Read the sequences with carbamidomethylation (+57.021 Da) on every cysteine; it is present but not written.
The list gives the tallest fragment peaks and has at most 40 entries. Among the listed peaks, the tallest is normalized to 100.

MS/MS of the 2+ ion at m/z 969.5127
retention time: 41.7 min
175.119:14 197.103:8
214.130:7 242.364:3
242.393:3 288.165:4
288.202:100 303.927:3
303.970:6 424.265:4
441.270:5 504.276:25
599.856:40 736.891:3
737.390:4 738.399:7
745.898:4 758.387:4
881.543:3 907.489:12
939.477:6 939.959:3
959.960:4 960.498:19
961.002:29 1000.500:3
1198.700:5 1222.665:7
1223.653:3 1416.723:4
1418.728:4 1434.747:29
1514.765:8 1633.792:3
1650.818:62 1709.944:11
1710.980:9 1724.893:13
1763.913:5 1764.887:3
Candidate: GRPIPNVSWSKPDTDLR, 90%
Chemical formula: C85H136N26O26
Monoisotopic mass: 1937.0119 Da
Matched intensity: 69%
Backbone bonds with an ion: 6 of 16
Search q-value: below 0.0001
From protein: Titin (Ttn, A2ASS6)
Protein positions: 28001-28017
Protein's organism: Mus musculus
Order taken from the database: G1-R2, P3-I4, P5-K11, P12-D13, T14-D15
Fragment annotation:
ion	m/z
y1	175.12
y2	288.20
y4	504.28
y13	1514.77
y15	1724.89
b2	214.13
b4	424.27
b11	1222.67
b13	1434.75
b15	1650.82
b16	1763.91
b2-NH3	197.10
b13-H2O	1416.72
b15-NH3	1633.79
precursor-H2O++	960.50
precursor-NH3++	961.00

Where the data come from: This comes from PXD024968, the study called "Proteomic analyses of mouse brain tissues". The sample comes from Mus musculus. The peptides result from digestion with trypsin. Instrument and fragmentation method: Q Exactive HF, HCD.